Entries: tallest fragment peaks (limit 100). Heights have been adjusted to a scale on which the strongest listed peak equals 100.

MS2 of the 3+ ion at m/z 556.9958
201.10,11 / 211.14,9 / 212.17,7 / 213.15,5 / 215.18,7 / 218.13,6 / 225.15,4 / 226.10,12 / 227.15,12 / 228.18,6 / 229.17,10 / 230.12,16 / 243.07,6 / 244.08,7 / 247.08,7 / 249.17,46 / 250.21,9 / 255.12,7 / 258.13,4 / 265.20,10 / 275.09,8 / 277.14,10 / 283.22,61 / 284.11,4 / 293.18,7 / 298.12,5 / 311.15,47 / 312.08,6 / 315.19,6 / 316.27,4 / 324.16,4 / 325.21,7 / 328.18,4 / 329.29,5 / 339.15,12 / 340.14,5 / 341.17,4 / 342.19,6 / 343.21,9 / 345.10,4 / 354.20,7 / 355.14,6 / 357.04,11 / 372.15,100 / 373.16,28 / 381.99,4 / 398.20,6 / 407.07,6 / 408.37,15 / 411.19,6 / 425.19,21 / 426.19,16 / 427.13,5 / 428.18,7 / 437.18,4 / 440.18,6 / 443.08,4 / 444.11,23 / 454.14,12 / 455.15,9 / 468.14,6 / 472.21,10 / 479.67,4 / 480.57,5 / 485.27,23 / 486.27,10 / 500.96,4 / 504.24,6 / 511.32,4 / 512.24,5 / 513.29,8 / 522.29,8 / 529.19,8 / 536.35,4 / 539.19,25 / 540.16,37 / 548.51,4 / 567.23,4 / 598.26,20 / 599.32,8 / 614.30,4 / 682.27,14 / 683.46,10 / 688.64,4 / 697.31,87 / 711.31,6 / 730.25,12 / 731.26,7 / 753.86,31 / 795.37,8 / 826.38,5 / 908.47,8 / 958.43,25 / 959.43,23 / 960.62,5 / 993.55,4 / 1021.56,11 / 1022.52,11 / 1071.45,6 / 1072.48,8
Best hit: YLARPEIDILIPGAK
Reliability: confident, 99%
Mods: none; Formula: C78H129N19O21; Calculated mass: 1667.9610 Da; Error: +2.7 ppm; Organism: Bacillus subtilis; Neutral mass: 1667.966 Da; Termini: one end was not made by the enzyme; Order not fixed by the main ion series: A3-R4, P5-E6, I7-D8, A14-K15
What each peak is:
218.13	y2
275.09	y3
372.15	y4
485.27	y5
598.26	y6
697.31	y13^2
753.86	y14^2
277.14	b2
504.24	b4
730.25	b6
958.43	b8
479.67	b8^2
1071.45	b9
536.35	b9^2
201.10	y2-17
258.13	y3-17
249.17	a2
373.16	y4+i
486.27	y5+i
599.32	y6+i

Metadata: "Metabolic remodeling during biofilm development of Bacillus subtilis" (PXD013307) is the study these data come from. Source organism: Bacillus subtilis subsp. subtilis NCIB 3610 = ATCC 6051 = DSM 10. The peptides result from digestion with trypsin. For these spectra the fragmentation method was HCD. MS2 resolution: low (0.5 m/z tolerance).